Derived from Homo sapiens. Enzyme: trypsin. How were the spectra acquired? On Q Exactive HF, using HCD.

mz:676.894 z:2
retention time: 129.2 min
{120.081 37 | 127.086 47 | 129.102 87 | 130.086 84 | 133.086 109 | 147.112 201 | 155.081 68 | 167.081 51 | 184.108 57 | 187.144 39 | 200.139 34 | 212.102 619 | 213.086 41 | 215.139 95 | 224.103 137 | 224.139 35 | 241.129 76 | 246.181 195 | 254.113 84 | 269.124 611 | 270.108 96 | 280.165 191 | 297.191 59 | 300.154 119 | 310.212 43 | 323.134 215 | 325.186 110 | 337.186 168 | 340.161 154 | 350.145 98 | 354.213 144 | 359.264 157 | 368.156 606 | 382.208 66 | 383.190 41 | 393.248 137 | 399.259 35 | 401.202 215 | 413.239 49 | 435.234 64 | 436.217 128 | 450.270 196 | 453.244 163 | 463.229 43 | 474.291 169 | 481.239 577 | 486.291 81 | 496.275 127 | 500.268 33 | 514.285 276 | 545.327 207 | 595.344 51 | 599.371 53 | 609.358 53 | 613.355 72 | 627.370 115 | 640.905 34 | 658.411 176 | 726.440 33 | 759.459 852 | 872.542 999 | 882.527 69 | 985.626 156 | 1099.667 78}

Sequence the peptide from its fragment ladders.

From precursor m/z 676.894 and charge 2+, the neutral mass comes to 1351.773 Da.

y series read C-terminus first; origin at water plus a proton (19.018):
y1 147.112: +128.094 = K
y2 246.181: +99.069 = V
y3 359.264: +113.083 = L/I
y4 474.291: +115.027 = D
y5 545.327: +71.036 = A
y6 658.411: +113.084 = L/I
y7 759.459: +101.048 = T
y8 872.542: +113.083 = L/I
y9 985.626: +113.084 = L/I
y10 1099.667: +114.041 = N
The gap from the last y ion to the whole peptide (MH+) is 253.11, which corresponds to an open gap

b series, N-terminal residue first, counted from a proton (1.007):
b ion 254.113: +253.106 = an open gap
b ion 368.156: +114.043 = N
b ion 481.239: +113.083 = L/I

What the steps support is <gap 253.106>NLLTLADLVK; they leave the rest open. L = Leu or Ile.

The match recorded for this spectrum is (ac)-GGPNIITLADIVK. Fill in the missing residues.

The gap of 253.106 is (ac)-GGP, calculated 253.106.
The whole peptide comes to 1351.771 Da, against 1351.773 measured.

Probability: 85%
Fragment ions:
* 872.542 = y8
* 759.459 = y7
* 212.102 = int PN
* 269.124 = int GPN
* 368.156 = b4
* 481.239 = b5
* 401.202 = int TLAD
* 545.327 = y5
* 147.112 = y1
* 246.181 = y2
* 658.411 = y6
* 474.291 = y4
* 453.244 = a5
* 359.264 = y3
* 985.626 = y9
* 340.161 = a4
* 300.154 = int LAD
* 627.370 = y12++
* 325.186 = int PNI
* 350.145 = b4-H2O
* 215.139 = int IT
* 129.102 = y1-H2O
* 130.086 = y1-NH3
* 254.113 = b3
* 1099.667 = y10
* 155.081 = int GP
* 382.208 = int GPNI
* 184.108 = int PN-CO
* 413.239 = int LADI
* 127.086 = int GP-CO
* 463.229 = b5-H2O
* 187.144 = int IT-CO
* 399.259 = int ITLA